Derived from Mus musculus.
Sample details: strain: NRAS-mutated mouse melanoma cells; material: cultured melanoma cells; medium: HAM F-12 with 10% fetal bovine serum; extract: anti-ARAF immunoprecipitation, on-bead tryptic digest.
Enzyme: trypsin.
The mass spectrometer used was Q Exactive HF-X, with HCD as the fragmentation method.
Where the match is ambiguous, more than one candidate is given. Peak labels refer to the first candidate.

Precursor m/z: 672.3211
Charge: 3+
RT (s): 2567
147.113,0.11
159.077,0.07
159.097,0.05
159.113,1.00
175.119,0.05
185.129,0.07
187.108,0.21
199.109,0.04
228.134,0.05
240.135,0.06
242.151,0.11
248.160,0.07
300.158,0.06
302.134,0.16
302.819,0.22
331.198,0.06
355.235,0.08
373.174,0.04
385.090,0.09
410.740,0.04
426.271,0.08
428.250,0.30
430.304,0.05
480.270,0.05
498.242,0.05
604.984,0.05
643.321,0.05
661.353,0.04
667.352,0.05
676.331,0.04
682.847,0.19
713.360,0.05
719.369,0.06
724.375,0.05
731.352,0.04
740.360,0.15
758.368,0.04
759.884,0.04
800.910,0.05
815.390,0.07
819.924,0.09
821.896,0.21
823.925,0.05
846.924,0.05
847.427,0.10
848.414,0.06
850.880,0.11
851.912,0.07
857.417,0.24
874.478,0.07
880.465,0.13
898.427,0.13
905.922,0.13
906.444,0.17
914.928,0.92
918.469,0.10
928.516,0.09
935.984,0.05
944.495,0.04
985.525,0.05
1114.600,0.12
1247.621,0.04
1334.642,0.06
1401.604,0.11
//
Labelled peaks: 147.113: y1 +K | 331.198: y3 +PS | 428.250: y4 +P | 928.516: y8 | 1114.600: y9 +W | 682.847: y11^2+ +SY | 740.360: y12^2+ +D | 821.896: y13^2+ +Y | 857.417: y14^2+ +A | 914.928: y15^2+ +D | 187.108: b2 +SV | 302.134: b3 +D | 373.174: b4 +A | 731.352: y12-H2O^2+ | 848.414: y14-H2O^2+ | 905.922: y15-H2O^2+ | 159.113: a2
Interpretation: SVDAYDSYWESRKPPSK 99%
Chemical formula: C90H131N23O30
Theoretical neutral mass: 2013.9432 Da
Mass error: -0.9 ppm
Intensity explained: 55%
Neutral mass: 2013.941 Da
Another precursor seems to contribute: KQLQALSSELAQARDETK/3 at m/z 672.70, with 248.160: y2 | 719.369: y6 | 847.427: y7 | 918.469: y8 | 985.525: b9 | 1247.621: y11